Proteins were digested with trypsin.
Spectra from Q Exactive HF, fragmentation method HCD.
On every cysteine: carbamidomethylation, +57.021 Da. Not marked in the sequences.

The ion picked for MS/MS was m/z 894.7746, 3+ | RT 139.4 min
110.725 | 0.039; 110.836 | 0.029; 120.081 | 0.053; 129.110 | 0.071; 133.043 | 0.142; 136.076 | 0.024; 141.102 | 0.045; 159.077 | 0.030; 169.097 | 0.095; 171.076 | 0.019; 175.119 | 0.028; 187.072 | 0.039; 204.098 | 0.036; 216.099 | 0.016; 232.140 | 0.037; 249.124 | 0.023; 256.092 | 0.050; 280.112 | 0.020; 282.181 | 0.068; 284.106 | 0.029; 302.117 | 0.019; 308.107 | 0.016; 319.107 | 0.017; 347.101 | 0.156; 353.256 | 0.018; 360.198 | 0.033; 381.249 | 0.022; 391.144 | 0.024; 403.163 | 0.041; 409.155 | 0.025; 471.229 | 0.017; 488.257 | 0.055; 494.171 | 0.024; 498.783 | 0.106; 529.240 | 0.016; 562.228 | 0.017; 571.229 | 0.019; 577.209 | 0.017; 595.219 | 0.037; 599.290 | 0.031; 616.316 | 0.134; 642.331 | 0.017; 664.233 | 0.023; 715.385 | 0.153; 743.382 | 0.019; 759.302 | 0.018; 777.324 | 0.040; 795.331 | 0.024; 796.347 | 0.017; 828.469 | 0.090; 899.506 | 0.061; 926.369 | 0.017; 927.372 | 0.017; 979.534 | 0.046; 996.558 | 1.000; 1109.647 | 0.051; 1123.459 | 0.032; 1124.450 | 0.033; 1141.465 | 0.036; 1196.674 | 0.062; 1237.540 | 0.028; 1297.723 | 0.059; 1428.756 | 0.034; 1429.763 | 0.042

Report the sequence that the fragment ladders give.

The precursor appears at m/z 894.7746 with charge 3+; its neutral mass is 2681.302 Da.

For the y series, read from the C-terminus and start from water plus a proton (19.018):
y1 175.119: +156.101 = R
y2 232.140: +57.021 = G
y3 360.198: +128.058 = Q
y4 488.257: +128.059 = Q
y5 616.316: +128.059 = Q
y6 715.385: +99.069 = V
y7 828.469: +113.084 = L/I
y8 899.506: +71.037 = A
y9 996.558: +97.052 = P
y10 1109.647: +113.089 = L/I
y11 1196.674: +87.027 = S
y12 1297.723: +101.049 = T
y13 1428.756: +131.033 = M
Subtracting the last y ion from MH+: 1253.55 = unidentified residues

The b ladder begins at 1.007 (a proton) and is read from the N-terminus:
b ion 187.072: +186.065 = maybe W, or A + D, or E + G; order not shown
b ion 347.101: +160.029 = C(+57.02)
b ion 494.171: +147.070 = F
b ion 595.219: +101.048 = T
b ion 795.331: +200.112 = maybe L/I + S, or T + V; order not shown
b ion 926.369: +131.038 = M
b ion 1141.465: +215.096 = maybe N + T, or Q + S; order not shown

Between the cleavages of b 1141.465 and y 1428.756, by the precursor mass: 113.10 = L/I

Reading, N- to C-terminus: {186.065}CFT{200.112}M{215.096}LMTSLPALVQQQGR (unresolved stretches are given as masses). L is written for L/I.

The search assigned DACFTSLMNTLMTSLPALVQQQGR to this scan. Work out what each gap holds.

186.065 Da is DA, whose residues add up to 186.064.
200.112 Da is SL, whose residues add up to 200.116.
215.096 Da is NT, whose residues add up to 215.091.
The peptide's calculated mass is 2681.298 Da.

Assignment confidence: secure, 99%
Assigned peaks: 996.558 y(9), 347.101 b(3), 715.385 y(6), 133.043 immonium C(cam), 616.316 y(5), 498.783 y(9)++, 169.097 int PA, 828.469 y(7), 282.181 int LPA, 1196.674 y(11), 899.506 y(8), 1297.723 y(12), 488.257 y(4), 120.081 immonium F, 1109.647 y(10), 979.534 y(9)-NH3, 141.102 int PA-CO, 1429.763 y(13) isotope, 777.324 b(7)-H2O, 187.072 b(2), 595.219 b(5), 232.140 y(2), 1141.465 b(10), 1428.756 y(13), 360.198 y(3), 1123.459 b(10)-H2O, 599.290 y(5)-NH3, 159.077 a(2), 175.119 y(1), 409.155 int CFT, 494.171 b(4), 391.144 int CFT-H2O, 795.331 b(7), 664.233 b(6)-H2O, 249.124 int FT, 381.249 int PALV, 280.112 int CF-CO, 319.107 a(3), 471.229 y(4)-NH3, 927.372 b(8) isotope, 926.369 b(8), 577.209 b(5)-H2O, 308.107 int CF, 216.099 int NT